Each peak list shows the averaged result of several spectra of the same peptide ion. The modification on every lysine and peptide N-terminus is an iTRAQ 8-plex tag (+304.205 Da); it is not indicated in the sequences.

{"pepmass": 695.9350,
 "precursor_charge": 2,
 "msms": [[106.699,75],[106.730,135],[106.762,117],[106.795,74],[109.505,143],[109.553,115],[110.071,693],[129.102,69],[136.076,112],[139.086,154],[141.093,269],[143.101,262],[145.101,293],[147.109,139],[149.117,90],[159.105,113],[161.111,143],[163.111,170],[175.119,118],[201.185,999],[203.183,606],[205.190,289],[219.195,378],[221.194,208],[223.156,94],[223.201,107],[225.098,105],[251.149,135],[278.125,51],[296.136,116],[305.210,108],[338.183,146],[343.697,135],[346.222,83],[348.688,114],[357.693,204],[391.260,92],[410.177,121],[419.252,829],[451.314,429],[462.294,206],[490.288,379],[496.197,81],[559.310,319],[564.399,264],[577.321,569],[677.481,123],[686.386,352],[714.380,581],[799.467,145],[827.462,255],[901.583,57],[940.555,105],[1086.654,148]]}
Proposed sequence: NASHLLK - firm
Mods: only the fixed ones; Molecular formula: C48[13C]14H107N17[15N]2O16; Calculated mass: 1389.8554 Da; Explained intensity: 52%; Bonds covered: 6 of 6; From protein: Glyceraldehyde-3-phosphate dehydrogenase GAPB, chloroplastic (GAPB, P25857)
Peaks accounted for: 110.071 (H immonium); 223.156 (internal HL-CO); 225.098 (internal SH); 251.149 (internal HL); 278.125 (internal ASH-H2O); 296.136 (internal ASH); 305.210 (cleaved tag); 338.183 (internal SHL); 348.688 (b4-H2O++); 357.693 (b4++); 391.260 (a1); 419.252 (b1); 451.314 (y1); 462.294 (a2); 490.288 (b2); 559.310 (b3-H2O); 564.399 (y2); 577.321 (b3); 677.481 (y3); 686.386 (a4); 714.380 (b4); 799.467 (a5); 827.462 (b5); 940.555 (b6)

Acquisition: The sample derives from Arabidopsis thaliana. Fragmentation used: HCD.